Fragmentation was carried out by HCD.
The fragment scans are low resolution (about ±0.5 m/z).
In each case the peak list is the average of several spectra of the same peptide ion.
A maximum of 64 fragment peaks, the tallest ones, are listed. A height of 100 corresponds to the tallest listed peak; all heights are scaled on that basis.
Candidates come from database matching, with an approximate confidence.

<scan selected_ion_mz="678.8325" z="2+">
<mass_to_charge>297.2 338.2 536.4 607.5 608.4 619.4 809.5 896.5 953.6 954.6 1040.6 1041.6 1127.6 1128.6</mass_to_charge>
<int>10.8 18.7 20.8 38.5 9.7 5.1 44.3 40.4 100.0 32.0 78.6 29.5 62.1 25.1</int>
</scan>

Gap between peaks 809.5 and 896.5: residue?
The separation is 87.0, consistent with serine (S) at residue mass 87.0.

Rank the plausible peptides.
TGASSGSMAAVVYR
Chance of being right: 99%
Other candidates: none close

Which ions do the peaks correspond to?
338.2: y2, 536.4: y4, 607.5: y5, 608.4: y5 isotope, 619.4: y13-H2O++, 809.5: y7, 896.5: y8, 953.6: y9, 954.6: y9 isotope, 1040.6: y10, 1041.6: y10 isotope, 1127.6: y11, 1128.6: y11 isotope